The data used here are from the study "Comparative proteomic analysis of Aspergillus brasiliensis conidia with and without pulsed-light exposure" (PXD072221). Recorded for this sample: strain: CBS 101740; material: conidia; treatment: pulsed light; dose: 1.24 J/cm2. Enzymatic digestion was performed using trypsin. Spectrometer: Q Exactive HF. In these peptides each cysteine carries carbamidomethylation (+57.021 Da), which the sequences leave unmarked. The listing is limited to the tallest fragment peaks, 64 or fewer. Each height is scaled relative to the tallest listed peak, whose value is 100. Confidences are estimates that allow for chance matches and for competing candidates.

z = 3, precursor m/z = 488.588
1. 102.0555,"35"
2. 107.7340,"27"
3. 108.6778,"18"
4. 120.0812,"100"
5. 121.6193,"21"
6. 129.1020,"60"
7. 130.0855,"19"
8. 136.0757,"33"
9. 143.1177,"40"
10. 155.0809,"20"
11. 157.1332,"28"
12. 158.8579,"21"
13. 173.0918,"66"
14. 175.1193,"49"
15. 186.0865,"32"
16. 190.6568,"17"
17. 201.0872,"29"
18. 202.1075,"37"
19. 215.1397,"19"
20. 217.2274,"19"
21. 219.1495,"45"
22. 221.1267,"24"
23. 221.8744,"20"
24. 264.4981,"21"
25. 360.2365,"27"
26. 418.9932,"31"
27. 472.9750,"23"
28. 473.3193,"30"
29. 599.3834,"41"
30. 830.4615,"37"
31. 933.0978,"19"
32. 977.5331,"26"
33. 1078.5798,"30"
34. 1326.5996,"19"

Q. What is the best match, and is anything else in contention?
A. AEGQTFEDLIGKR
Assignment confidence: 99%

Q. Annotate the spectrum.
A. 102.0555 = imm(E) | 120.0812 = imm(F) | 173.0918 = a2 | 175.1193 = y1 | 201.0872 = b2 | 360.2365 = y3 | 473.3193 = y4 | 830.4615 = y7 | 977.5331 = y8 | 1078.5798 = y9

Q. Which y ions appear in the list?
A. y1, y3, y4, y7, y8 and y9.

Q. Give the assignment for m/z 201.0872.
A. The annotation at m/z 201.0872 is b2, which stands for the first 2 residues (AE), charge 1+.

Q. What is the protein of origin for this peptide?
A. Xylulose kinase (ASPBRDRAFT_206371, A0A1L9ULA2), residues 515 to 527.